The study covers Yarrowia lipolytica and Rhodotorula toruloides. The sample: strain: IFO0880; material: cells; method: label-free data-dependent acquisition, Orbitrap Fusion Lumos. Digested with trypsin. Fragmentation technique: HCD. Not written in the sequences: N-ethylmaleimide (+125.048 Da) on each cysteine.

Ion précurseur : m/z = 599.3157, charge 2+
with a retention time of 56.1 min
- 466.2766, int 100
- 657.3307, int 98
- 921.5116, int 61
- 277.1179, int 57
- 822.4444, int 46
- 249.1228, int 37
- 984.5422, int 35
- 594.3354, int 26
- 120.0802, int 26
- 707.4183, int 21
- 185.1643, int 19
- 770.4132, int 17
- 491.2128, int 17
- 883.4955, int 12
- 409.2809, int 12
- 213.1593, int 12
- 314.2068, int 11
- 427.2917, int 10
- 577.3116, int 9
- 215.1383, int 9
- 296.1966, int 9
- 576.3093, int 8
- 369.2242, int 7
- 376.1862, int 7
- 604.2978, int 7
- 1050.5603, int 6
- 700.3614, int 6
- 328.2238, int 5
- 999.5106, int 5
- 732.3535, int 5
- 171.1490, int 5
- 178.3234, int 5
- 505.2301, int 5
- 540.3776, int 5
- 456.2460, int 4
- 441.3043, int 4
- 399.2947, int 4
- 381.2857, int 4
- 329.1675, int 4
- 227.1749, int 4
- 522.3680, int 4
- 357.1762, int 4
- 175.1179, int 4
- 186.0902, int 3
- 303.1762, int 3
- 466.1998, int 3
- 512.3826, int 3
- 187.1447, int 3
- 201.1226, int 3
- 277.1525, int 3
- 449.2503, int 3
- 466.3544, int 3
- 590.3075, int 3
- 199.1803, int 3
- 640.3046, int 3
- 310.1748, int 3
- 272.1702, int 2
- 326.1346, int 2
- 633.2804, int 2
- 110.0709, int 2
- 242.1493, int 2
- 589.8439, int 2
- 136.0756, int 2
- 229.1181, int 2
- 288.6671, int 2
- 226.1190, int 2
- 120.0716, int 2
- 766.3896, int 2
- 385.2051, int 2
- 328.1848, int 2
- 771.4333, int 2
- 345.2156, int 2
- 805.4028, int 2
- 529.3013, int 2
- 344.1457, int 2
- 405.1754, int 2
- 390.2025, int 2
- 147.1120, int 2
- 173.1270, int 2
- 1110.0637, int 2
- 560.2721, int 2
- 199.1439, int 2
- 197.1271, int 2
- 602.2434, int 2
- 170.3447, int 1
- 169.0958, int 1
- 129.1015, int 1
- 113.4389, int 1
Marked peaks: 175.1179 y1 +R; 272.1702 y2 +P; 369.2242 y3 +P; 466.2766 y4 +P; 594.3354 y5 +Q; 707.4183 y6 +I; 822.4444 y7 +D; 921.5116 y8 +V; 1050.5603 y9 +E; 277.1179 b2 +FE; 376.1862 b3 +V; 491.2128 b4 +D; 604.2978 b5 +I; 732.3535 b6 +Q; 449.2503 y4-NH3; 577.3116 y5-NH3; 249.1228 a2; 590.3075 precursor-H2O 2+; 201.1226 internal-EV-CO; 226.1190 internal-QP; 229.1181 internal-EV; 242.1493 internal-IQ; 326.1346 internal-EVD-H2O; 328.1848 internal-VDI; 344.1457 internal-EVD; 357.1762 internal-DIQ; 456.2460 internal-VDIQ; 120.0802 Imm-F
Interpretation: FEVDIQPPPR, probability 0.99
PTMs: none
Formula: C55H84N14O16
Calculated mass: 1196.6190 Da
Mass error: -1.8 ppm
Share of listed intensity explained: 55%
Bonds covered: 9 of 9
Neutral mass: 1196.617 Da
Probably mixed in: LVTLIPQEQR (2+, m/z 598.85): 213.1593 b2; 303.1762 y2; 314.2068 b3; 427.2917 b4; 540.3776 b5; 657.3307 y5; 770.4132 y6; 883.4955 y7; 984.5422 y8